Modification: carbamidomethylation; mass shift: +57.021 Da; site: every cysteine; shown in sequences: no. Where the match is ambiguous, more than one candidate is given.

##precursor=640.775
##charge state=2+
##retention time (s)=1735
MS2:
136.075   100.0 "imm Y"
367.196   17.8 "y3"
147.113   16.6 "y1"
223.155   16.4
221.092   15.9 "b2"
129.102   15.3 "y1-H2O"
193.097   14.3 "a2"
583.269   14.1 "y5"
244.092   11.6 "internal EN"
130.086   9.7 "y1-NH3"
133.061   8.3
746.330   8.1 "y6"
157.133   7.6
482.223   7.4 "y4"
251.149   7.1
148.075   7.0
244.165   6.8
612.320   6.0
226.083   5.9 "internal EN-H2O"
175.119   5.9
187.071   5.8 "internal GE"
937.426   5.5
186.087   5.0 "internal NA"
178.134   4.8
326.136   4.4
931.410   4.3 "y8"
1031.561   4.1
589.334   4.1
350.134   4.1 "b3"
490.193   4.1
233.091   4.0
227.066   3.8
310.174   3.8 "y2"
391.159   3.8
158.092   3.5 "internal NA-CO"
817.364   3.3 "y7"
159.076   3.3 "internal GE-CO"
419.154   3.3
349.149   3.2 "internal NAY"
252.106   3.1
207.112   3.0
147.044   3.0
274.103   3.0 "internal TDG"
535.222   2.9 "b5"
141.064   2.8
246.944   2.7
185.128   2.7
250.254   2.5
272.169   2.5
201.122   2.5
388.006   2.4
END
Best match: YGENAYTDGYK, probability 99%
Mods: none; Share of listed intensity explained: 68%; Cleavages seen: 9 of 10; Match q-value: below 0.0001; Species: Proteus mirabilis; Observed mass: 1279.535 Da; Order not shown by the fragments: Y1-G2

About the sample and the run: Species listed for the study: Candida albicans and Proteus mirabilis HI4320. Experimental condition: strain: HI4320; medium: KBM cell culture medium; treatment: none (unconditioned medium); time: 5 h. Cleaved with trypsin. Instrument = Q Exactive HF.